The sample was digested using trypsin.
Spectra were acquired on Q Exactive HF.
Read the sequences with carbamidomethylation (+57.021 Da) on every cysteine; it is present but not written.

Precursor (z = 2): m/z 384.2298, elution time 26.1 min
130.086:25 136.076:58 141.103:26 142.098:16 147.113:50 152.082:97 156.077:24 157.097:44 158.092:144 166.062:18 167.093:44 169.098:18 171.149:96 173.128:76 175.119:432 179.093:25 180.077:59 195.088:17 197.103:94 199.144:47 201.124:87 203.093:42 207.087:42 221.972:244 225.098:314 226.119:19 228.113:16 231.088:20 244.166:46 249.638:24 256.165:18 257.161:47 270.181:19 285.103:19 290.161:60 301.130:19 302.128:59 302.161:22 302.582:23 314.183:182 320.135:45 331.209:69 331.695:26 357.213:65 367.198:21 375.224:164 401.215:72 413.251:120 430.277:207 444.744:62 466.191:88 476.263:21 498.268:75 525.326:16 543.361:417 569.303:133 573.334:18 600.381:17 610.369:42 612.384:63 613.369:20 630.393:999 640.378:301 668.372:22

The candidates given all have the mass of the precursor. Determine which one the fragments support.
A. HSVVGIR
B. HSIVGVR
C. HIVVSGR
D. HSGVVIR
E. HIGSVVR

Result: B, HSIVGVR. Matched b and y fragment ions: 4 for A, 6 for B, 2 for C, 4 for D and 2 for E.

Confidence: very strong, 99%
Explained peaks: 630.393 is y6; 175.119 is y1; 543.361 is y5; 225.098 is b2; 430.277 is y4; 314.183 is y3-NH3; 375.224 is precursor-H2O^2; 158.092 is y1-NH3; 413.251 is y4-NH3; 197.103 is a2; 201.124 is internal SI; 173.128 is internal SI-CO; 331.209 is y3; 357.213 is internal SIVG; 612.384 is y6-H2O; 257.161 is y2-NH3; 157.097 is internal VG; 207.087 is b2-H2O; 476.263 is b5-H2O; 613.369 is y6-NH3; 270.181 is internal IVG; 256.165 is internal VGV